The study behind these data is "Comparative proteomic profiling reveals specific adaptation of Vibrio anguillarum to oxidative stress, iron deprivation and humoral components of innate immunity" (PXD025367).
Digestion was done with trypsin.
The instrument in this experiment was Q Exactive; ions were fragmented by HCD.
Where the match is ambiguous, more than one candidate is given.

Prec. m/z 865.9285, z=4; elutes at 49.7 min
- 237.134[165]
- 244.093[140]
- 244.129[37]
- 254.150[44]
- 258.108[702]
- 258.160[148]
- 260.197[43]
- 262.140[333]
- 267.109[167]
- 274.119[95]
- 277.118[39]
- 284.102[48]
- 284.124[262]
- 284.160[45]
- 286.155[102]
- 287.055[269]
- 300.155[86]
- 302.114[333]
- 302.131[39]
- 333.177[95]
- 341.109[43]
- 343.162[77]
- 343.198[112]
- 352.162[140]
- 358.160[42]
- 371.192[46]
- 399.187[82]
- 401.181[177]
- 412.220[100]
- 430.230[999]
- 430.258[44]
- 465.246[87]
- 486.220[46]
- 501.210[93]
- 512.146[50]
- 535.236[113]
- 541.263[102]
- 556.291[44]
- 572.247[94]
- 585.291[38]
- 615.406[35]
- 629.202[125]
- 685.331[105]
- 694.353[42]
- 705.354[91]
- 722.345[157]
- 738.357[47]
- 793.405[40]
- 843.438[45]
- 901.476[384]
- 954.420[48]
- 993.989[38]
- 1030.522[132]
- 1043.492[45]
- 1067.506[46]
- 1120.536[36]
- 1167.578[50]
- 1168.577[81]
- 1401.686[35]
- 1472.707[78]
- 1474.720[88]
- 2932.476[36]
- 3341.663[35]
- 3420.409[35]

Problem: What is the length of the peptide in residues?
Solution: A total of 31 residues.

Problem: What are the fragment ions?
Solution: 262.140 is y2, 333.177 is y3, 430.230 is y4, 705.354 is y6, 901.476 is y8, 1030.522 is y9, 1167.578 is y10, 1401.686 is y12, 1472.707 is y13, 793.405 is y14^2, 258.108 is b3, 371.192 is b4, 486.220 is b5, 585.291 is b6, 722.345 is b7, 1120.536 is b11, 738.357 is b14^2, 244.129 is y2-18, 412.220 is y4-18, 541.263 is y5-17, 343.198 is a4, 694.353 is a7, 237.134 is int. VH, 244.093 is int. DQ, 258.160 is int. WV-28, 267.109 is int. HE, 274.119 is int. DW-28, 284.124 is int. PAD, 284.160 is int. PSV, 286.155 is int. WV, 300.155 is int. GEI, 302.114 is int. DW, 343.162 is int. VDQ, 352.162 is int. DVH, 358.160 is int. EID, 399.187 is int. PSVD, 401.181 is int. DWV, 465.246 is int. IDVH, 501.210 is int. SFHE

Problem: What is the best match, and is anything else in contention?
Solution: AGEIDVHPSVDQNLDWVIASFHEPVFQPADK [99%]